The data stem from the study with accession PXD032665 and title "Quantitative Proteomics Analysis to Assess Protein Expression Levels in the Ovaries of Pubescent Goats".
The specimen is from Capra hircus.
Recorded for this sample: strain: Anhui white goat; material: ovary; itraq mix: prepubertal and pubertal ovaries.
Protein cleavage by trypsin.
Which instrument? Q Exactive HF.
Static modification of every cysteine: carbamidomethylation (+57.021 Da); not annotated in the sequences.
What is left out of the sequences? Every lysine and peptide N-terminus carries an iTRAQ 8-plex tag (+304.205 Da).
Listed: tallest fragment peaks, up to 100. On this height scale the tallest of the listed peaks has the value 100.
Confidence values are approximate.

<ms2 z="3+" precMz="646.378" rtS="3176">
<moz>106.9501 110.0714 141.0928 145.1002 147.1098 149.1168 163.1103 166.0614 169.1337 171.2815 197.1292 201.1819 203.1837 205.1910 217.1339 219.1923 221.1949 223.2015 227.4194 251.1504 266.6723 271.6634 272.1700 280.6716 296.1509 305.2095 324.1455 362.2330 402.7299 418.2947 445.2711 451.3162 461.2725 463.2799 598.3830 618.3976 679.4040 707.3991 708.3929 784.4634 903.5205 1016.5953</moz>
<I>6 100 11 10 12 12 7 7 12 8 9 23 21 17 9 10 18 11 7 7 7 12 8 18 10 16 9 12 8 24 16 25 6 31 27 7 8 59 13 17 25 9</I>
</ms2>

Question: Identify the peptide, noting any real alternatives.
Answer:
- GTPFPVIHWFK	almost certain

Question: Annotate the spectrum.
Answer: y1 at 451.32, y2 at 598.38, y3 at 784.46, b1 at 362.23, b2 at 463.28, b4 at 707.40, b6 at 903.52, b7 at 1016.60, b2-H2O at 445.27, a4 at 679.40, int(PV-CO) at 169.13, int(PV) at 197.13, int(IH) at 251.15, int(HW-CO) at 296.15, int(HW) at 324.15, H immonium at 110.07, whole tag at 305.21

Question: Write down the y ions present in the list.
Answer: y1, y2 and y3.

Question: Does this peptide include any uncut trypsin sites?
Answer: None were missed.